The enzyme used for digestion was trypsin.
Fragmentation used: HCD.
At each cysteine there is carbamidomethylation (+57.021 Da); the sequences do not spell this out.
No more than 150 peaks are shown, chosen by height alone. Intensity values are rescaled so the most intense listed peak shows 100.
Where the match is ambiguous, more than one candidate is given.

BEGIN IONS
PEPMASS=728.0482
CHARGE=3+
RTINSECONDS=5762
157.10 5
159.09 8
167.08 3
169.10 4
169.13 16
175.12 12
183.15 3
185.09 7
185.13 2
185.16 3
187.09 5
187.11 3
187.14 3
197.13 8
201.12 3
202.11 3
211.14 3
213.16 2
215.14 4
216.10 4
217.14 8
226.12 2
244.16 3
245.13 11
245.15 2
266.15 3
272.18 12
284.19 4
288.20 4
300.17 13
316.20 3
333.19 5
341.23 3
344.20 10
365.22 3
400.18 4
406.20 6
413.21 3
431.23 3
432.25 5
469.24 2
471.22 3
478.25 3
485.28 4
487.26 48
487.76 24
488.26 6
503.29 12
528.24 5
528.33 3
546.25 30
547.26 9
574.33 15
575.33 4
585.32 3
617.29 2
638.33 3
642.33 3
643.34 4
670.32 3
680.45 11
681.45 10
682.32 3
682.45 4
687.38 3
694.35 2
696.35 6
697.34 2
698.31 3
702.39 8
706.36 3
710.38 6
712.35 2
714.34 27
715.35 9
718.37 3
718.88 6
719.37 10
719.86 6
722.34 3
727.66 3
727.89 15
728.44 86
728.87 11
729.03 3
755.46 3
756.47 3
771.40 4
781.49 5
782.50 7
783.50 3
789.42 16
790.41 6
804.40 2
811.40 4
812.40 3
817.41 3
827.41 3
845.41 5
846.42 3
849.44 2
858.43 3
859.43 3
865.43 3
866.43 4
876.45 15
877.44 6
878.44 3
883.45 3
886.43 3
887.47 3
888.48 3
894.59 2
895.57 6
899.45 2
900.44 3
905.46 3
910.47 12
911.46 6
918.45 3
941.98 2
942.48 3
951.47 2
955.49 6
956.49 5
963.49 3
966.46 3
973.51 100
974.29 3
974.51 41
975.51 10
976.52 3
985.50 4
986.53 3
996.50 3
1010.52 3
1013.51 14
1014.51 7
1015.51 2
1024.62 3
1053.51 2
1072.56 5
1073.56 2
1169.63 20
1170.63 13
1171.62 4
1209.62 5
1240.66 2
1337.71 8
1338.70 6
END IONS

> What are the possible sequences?
LWPFVSDPAPVPSSQAAVSAR (0.99)

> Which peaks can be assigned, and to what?
157.10 internal PS-CO, 159.09 Imm-W, 167.08 internal PS-H2O, 169.10 internal PA, 169.13 internal PV-CO, 175.12 y1, 185.09 internal PS, 187.11 internal VS, 197.13 internal PV, 216.10 internal SQ, 245.13 internal PF, 266.15 internal PAP, 272.18 a2, 300.17 b2, 333.19 y3, 344.20 internal PFV, 365.22 internal PAPV, 400.18 internal PSSQ, 431.23 internal PFVS, 432.25 y4, 471.22 internal PSSQA, 478.25 y10-H2O^2, 485.28 y5-H2O, 487.26 y10^2, 487.76 y10^2 iso1, 488.26 y10^2 iso2, 503.29 y5, 546.25 internal PFVSD, 547.26 internal PFVSD iso1, 574.33 y6, 585.32 y12^2, 702.39 y7, 718.37 y15-NH3^2, 771.40 y8-H2O, 789.42 y8, 811.40 y17-NH3^2, 827.41 b7-H2O, 845.41 b7, 846.42 b7 iso1, 858.43 y9-H2O, 859.43 y9-NH3, 876.45 y9, 941.98 y19^2, 942.48 y19^2 iso1, 955.49 y10-H2O, 956.49 y10-H2O iso1, 973.51 y10, 974.51 y10 iso1, 975.51 y10 iso2, 976.52 y10 iso3, 1013.51 b9, 1014.51 b9 iso1, 1015.51 b9 iso2, 1072.56 y11, 1073.56 y11 iso1, 1169.63 y12, 1170.63 y12 iso1, 1209.62 b11, 1240.66 y13, 1337.71 y14, 1338.70 y14 iso1

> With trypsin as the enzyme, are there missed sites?
No missed sites.

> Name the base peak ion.
m/z 973.51 represents y10, namely the last 10 residues (PSSQAAVSAR), charge 1+.